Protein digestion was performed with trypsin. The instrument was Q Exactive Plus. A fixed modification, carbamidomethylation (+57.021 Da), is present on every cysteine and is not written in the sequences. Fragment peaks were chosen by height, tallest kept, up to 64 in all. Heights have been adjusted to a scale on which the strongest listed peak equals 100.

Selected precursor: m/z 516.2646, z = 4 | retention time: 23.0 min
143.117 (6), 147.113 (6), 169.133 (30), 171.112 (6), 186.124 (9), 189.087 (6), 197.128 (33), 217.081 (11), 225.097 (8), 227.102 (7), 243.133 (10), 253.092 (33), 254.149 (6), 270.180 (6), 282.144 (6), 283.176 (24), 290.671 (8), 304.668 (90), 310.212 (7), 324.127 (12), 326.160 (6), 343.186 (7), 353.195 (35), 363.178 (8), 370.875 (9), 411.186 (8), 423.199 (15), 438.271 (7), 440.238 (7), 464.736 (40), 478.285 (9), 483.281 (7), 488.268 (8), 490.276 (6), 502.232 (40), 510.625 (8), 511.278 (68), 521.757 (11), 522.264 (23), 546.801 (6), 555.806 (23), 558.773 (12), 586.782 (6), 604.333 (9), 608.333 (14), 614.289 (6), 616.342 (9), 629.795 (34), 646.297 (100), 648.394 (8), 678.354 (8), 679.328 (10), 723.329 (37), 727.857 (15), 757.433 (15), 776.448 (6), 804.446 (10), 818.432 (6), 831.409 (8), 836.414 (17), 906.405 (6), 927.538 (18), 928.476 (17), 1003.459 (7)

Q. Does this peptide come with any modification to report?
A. No reportable modification.

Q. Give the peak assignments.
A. y3 +MGR = 363.178, y6 +PGE = 646.297, y8 +GK = 831.409, y9 +P = 928.476, y9++ = 464.736, y10++ +N = 521.757, y12++ +SE = 629.795, y13++ +V = 679.328, y14++ +P = 727.857, b2 +WR = 343.186, b3 +P = 440.238, b4 +A = 511.278, b5 +P = 608.333, b5++ = 304.668, b6++ +P = 353.195, b7 +V = 804.446, b2-NH3 = 326.160, b10-H2O++ = 558.773, a4 = 483.281, internal PV-CO = 169.133, internal GK = 186.124, internal SE-CO = 189.087, internal PV = 197.128, internal SE = 217.081, internal PGK = 283.176

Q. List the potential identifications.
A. WRPAPPVSENPGKPGEMGR, very strong
Probably mixed in: DHAVVVGIYRPPPK [z=3] - y1 = 147.113, b2 = 253.092, b3 = 324.127, b4 = 423.199, y4 = 438.271, b5 = 522.264, b7 = 678.354, y6 = 757.433, y8 = 927.538